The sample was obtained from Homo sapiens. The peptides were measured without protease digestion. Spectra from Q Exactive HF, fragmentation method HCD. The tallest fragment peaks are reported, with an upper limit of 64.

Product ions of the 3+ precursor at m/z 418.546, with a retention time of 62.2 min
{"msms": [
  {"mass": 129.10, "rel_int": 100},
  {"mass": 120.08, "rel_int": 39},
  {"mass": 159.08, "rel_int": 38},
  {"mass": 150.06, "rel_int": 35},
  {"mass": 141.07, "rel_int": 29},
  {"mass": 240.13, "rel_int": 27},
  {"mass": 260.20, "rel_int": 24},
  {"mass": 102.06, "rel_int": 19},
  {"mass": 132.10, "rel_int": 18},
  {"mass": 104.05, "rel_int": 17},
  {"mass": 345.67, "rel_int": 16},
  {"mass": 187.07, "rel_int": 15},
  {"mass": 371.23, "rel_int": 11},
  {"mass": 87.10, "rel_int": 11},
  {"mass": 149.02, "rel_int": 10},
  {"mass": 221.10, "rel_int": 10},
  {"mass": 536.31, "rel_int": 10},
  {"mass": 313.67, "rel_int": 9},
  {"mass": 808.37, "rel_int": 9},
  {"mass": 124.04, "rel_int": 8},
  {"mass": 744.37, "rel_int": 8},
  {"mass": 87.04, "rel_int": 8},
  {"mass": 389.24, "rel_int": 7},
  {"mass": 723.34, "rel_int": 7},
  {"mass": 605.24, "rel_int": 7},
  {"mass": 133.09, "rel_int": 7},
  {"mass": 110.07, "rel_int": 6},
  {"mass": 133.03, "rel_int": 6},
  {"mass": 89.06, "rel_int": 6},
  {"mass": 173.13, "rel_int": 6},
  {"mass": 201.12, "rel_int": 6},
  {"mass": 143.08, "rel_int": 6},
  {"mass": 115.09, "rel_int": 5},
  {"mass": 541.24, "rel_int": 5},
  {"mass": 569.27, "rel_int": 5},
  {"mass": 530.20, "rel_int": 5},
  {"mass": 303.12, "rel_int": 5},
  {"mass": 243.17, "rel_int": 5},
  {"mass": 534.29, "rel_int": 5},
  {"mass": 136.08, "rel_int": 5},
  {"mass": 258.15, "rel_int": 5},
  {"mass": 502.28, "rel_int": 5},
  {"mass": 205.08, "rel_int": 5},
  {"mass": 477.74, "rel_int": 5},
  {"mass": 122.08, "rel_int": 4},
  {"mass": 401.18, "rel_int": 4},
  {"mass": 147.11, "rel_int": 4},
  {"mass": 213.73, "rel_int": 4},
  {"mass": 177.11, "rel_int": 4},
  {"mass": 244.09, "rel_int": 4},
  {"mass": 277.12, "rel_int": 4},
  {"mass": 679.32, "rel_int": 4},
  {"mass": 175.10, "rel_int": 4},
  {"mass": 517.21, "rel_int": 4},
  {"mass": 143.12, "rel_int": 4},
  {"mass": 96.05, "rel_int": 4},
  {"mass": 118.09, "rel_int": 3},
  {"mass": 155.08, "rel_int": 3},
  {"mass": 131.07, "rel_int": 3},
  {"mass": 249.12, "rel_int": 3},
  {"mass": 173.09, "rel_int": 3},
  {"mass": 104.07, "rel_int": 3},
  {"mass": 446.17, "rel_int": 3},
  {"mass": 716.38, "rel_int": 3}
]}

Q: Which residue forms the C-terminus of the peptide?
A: That is leucine or isoleucine (L/I).

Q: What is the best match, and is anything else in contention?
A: GEM[+15.9949]RDLFEKL (confidence 99%)

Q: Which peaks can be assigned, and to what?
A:
* 102.06 = imm. E
* 104.05 = imm. M
* 120.08 = imm. F
* 132.10 = y1
* 159.08 = a2
* 187.07 = b2
* 243.17 = y2-17
* 260.20 = y2
* 303.12 = b5^2
* 371.23 = y3-18
* 389.24 = y3
* 502.28 = y8-64^2
* 534.29 = y8^2
* 536.31 = y4
* 541.24 = b5-64
* 605.24 = b5

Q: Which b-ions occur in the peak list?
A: b2 and b5.

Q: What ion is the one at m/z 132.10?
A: That's y1 at m/z 132.10, in other words the last residue (L), charge 1+.

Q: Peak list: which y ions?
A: y1, y2, y3, y4 and y8.